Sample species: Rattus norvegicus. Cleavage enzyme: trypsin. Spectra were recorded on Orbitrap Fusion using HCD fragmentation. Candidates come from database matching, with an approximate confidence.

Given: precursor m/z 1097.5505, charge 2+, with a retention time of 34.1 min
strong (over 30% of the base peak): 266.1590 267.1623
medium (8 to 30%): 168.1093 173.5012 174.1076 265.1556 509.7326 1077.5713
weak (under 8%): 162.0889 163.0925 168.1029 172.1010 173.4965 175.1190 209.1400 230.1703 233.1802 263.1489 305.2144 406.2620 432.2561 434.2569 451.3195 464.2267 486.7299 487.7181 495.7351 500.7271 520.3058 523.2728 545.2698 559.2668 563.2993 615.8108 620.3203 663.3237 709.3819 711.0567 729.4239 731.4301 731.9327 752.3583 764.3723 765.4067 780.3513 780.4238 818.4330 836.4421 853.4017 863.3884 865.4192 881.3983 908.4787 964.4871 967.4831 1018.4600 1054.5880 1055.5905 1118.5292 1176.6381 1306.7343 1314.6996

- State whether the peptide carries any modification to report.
  Yes. The peptide carries the following: a TMTpro tag on the N-terminus, carbamidomethylation on C4 and carbamidomethylation on C13.

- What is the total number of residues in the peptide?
  The peptide is 17 residues long.

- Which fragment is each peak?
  [(175.12, "y_1"), (305.21, "whole tag"), (406.26, "a_1"), (432.26, "y_4"), (434.26, "b_1"), (563.30, "b_2"), (615.81, "b_8++"), (620.32, "b_3"), (663.32, "y_6"), (752.36, "a_4"), (764.37, "y_7"), (780.35, "b_4"), (853.40, "a_5"), (863.39, "b_5-H2O"), (865.42, "y_8"), (881.40, "b_5"), (964.49, "y_9"), (1018.46, "b_6"), (1077.57, "y_10"), (1176.64, "y_11")]

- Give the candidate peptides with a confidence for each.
  (+304.21)-EEGC(+57.02)THVIVTTAC(+57.02)GSLR 99%

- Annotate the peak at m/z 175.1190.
  At m/z 175.1190: y_1, corresponding to the last residue (R), charge 1+.

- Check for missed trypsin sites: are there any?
  None.

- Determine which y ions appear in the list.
  y1, y4, y6, y7, y8, y9, y10 and y11.

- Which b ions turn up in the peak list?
  b1, b2, b3, b4, b5, b6 and b8.